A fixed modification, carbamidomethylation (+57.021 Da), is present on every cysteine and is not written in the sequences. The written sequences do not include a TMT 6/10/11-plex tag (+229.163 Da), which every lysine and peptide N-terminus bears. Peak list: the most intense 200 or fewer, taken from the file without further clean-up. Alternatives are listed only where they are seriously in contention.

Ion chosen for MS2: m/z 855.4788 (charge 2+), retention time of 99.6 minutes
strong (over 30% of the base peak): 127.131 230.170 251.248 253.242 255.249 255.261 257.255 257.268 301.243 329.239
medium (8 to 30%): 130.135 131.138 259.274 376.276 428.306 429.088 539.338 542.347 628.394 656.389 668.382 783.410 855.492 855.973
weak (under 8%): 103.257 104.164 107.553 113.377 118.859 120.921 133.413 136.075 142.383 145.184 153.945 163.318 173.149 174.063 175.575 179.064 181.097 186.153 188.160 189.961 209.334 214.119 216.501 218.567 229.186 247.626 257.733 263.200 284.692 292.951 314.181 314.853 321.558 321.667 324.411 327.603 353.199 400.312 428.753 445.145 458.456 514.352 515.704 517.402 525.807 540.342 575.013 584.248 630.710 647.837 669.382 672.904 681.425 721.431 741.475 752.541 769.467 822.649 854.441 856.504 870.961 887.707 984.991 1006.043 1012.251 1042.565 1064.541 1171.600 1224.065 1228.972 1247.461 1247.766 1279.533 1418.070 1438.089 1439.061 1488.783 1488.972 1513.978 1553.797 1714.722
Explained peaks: 127.131: reporter; 130.135: reporter; 131.138: reporter; 136.075: Y immonium; 230.170: cleaved tag; 301.243: a1; 329.239: b1; 376.276: y1; 400.312: a2; 428.306: b2; 514.352: a3; 539.338: y2; 540.342: y2 iso1; 542.347: b3; 628.394: a4; 656.389: b4; 668.382: y3; 669.382: y3 iso1; 769.467: b5; 783.410: y4; 1042.565: b8; 1171.600: b9
Call: VVNNLSADEYK [99%]
Chemical formula: C70[13C]8H126N16[15N]2O24 | Matched intensity: 35% | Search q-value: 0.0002 | Stretches of unproven order: S6-A7

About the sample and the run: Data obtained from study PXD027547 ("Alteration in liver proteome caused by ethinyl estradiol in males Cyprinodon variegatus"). The sample originates from Cyprinodon variegatus. Conditions of this sample: run type: fraction series; material: liver; sex: male; TMT mix: 5 ethinyl estradiol 100 ng/L pools and 5 solvent control (DMSO) pools; time: 7 days exposure. Cleaved with trypsin. MS used: LTQ Orbitrap Elite.